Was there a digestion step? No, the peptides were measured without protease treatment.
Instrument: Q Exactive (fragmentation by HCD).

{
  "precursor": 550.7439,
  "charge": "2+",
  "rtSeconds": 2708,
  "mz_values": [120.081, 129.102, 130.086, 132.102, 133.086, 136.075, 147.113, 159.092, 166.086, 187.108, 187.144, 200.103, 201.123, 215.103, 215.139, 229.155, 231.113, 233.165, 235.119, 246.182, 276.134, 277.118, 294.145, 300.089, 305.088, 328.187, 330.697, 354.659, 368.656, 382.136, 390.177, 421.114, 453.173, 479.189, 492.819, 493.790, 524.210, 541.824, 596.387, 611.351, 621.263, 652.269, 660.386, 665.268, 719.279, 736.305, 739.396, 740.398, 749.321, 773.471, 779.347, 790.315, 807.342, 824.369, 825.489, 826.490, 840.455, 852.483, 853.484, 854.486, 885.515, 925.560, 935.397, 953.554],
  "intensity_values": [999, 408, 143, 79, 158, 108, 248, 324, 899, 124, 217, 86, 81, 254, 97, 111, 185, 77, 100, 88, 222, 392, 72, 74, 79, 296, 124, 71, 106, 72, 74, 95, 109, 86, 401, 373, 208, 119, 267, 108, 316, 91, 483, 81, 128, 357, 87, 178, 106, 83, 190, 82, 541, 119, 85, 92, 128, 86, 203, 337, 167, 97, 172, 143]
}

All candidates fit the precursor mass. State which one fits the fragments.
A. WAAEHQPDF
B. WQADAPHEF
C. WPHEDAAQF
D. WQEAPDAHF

Candidate C, WPHEDAAQF.

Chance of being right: 99%
What each peak is: 120.081 (immonium F), 159.092 (immonium W), 166.086 (y1), 276.134 (y2-H2O), 277.118 (y2-NH3), 294.145 (y2), 368.656 (b6 2+), 382.136 (int(HED)), 453.173 (int(HEDA)), 479.189 (int(PHED)), 621.263 (int(PHEDAA)), 665.268 (b5), 736.305 (b6), 779.347 (a7), 807.342 (b7), 935.397 (b8)